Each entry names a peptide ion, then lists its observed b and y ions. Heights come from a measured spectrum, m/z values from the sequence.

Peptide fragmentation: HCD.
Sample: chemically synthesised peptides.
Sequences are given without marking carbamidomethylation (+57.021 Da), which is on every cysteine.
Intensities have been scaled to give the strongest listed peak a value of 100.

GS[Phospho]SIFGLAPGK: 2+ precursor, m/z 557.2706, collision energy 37
147.11;7[y(1)] 204.13;13[y(2)] 301.19;100[y(3)] 372.22;20[y(4)] 542.33;21[y(6)]
689.40;32[y(7)] 802.48;3[y(8)]

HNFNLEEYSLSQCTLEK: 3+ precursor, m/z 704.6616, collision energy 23
147.11;13[y(1)] 276.16;10[y(2)] 313.66;2[b(5)^2] 378.18;11[b(6)^2] 389.24;6[y(3)]
389.69;2[y(6)^2] 433.21;12[y(7)^2] 442.70;15[b(7)^2] 489.75;10[y(8)^2] 490.29;7[y(4)]
513.22;7[b(4)] 524.23;14[b(8)^2] 533.27;7[y(9)^2] 567.75;19[b(9)^2] 614.80;10[y(10)^2]
626.30;17[b(5)] 650.32;24[y(5)] 667.80;12[b(11)^2] 679.32;3[y(11)^2] 755.35;26[b(6)]
778.38;27[y(6)] 811.85;7[b(13)^2] 865.41;100[y(7)] 884.39;58[b(7)] 978.49;27[y(8)]
983.44;2[b(16)^2] 1047.45;17[b(8)] 1065.52;31[y(9)] 1134.49;16[b(9)] 1228.59;9[y(10)]
1247.57;5[b(10)]

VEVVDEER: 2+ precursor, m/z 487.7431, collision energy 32
175.12;8[y(1)] 229.12;76[b(2)] 304.16;13[y(2)] 324.15;2[y(5)^2] 328.19;10[b(3)]
433.20;18[y(3)] 548.23;36[y(4)] 647.30;56[y(5)] 746.37;100[y(6)] 875.41;26[y(7)]

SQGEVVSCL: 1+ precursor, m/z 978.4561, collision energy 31
216.10;70[b(2)] 273.12;24[b(3)] 292.13;58[y(2)] 379.16;47[y(3)] 402.16;96[b(4)]
478.23;21[y(4)] 501.23;100[b(5)] 577.30;16[y(5)] 600.30;36[b(6)]

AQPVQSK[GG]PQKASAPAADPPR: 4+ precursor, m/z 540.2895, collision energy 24
175.12;3[y(1)] 185.12;10[y(3)^2] 200.10;44[b(2)] 242.63;4[y(4)^2] 272.17;4[y(2)]
362.19;24[y(7)^2] 369.22;72[y(3)] 396.22;2[b(4)] 484.25;13[y(4)] 539.79;25[b(9)^2]
555.29;17[y(5)] 604.82;2[y(12)^2] 611.31;2[b(6)] 621.33;2[y(17)^3] 626.33;6[y(6)]
653.35;9[y(13)^2] 653.69;100[y(18)^3] 696.37;2[y(19)^3] 718.39;7[b(13)^2] 723.38;17[y(7)]
774.42;2[y(14)^2] 794.42;2[y(8)] 802.43;7[b(15)^2] 817.93;4[y(15)^2] 881.45;3[y(9)]
881.96;7[y(16)^2] 895.46;2[b(17)^2] 1208.64;2[y(12)]

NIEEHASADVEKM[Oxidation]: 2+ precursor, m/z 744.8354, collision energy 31
166.05;53[y(1)] 228.13;66[b(2)] 294.15;100[y(2)] 357.18;37[b(3)] 423.19;34[y(3)]
484.21;11[b(9)^2] 486.22;18[b(4)] 502.23;29[y(9)^2] 522.26;29[y(4)] 566.75;13[y(10)^2]
623.28;47[b(5)] 631.27;37[y(11)^2] 637.29;16[y(5)] 662.31;5[b(12)^2] 687.81;13[y(12)^2]
694.32;55[b(6)] 708.32;13[y(6)] 781.35;24[b(7)] 795.36;42[y(7)] 852.38;13[b(8)]
866.39;42[y(8)] 967.41;74[b(9)] 1003.45;39[y(9)] 1066.48;50[b(10)] 1132.49;18[y(10)]
1195.52;95[b(11)] 1261.54;32[y(11)] 1323.62;13[b(12)]